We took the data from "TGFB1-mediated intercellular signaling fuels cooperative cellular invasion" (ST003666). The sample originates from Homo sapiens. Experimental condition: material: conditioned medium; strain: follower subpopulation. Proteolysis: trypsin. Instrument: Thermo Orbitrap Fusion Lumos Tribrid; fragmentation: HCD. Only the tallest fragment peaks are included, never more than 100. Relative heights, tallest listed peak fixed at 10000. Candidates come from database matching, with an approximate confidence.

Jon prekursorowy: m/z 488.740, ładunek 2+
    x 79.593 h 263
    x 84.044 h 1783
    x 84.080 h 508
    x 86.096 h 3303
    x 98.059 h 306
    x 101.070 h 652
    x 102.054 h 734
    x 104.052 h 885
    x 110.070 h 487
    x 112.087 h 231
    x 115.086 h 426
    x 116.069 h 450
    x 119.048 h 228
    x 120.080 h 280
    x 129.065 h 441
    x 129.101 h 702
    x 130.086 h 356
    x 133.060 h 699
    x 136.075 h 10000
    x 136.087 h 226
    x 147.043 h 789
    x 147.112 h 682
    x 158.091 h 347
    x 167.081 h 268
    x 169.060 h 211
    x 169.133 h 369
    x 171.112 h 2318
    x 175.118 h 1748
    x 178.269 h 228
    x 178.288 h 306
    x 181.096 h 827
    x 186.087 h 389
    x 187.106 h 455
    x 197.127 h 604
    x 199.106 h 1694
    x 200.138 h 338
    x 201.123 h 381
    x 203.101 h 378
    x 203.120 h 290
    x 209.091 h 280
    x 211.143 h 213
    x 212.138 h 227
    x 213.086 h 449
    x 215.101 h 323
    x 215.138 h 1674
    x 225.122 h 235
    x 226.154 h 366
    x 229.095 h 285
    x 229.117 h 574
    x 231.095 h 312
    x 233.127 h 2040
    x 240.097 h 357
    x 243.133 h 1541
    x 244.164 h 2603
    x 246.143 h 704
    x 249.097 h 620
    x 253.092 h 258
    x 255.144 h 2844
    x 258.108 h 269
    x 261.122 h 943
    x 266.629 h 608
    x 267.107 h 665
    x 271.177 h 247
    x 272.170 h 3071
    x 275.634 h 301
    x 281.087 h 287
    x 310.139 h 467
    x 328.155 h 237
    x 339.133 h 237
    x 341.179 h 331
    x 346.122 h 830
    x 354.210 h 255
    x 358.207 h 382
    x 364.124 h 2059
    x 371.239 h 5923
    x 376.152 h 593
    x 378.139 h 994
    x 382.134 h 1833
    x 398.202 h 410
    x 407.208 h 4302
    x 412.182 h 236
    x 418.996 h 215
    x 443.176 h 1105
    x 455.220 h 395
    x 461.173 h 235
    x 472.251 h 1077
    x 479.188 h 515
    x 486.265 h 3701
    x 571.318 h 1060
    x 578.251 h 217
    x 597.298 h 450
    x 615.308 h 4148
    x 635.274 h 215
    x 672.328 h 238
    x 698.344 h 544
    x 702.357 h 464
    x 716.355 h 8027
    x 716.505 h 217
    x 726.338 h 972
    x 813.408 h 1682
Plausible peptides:
* YPTEDVPR	secure, 99%
Modifications: none | Formula: C43H65N11O15 | Calculated mass: 975.4662 Da | Intensity explained: 61% | Cleavages seen: 7 of 7 | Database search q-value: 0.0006 | Source protein: Large ribosomal subunit protein eL6 (RPL6, Q02878) | Neutral mass: 975.465 Da
Identified fragments: {"immonium E-H2O": 84.044, "immonium E": 102.054, "immonium R-NH3": 112.087, "immonium Y": 136.075, "y1-NH3": 158.091, "internal VP-CO": 169.133, "internal PT-CO": 171.112, "y1": 175.118, "internal PT-H2O": 181.096, "internal DV-CO": 187.106, "internal VP": 197.127, "internal PT": 199.106, "internal TE-CO": 203.101, "internal TE-H2O": 213.086, "internal DV": 215.101, "internal TE": 231.095, "a2": 233.127, "y2-NH3": 255.144, "b2": 261.122, "y2": 272.170, "internal TED": 346.122, "y3-NH3": 354.210, "y3": 371.239, "y7-H2O 2+": 398.202, "y7 2+": 407.208, "internal PTED": 443.176, "y4": 486.265, "y5-H2O": 597.298, "y5": 615.308, "y6-H2O": 698.344, "y6": 716.355, "y7": 813.408}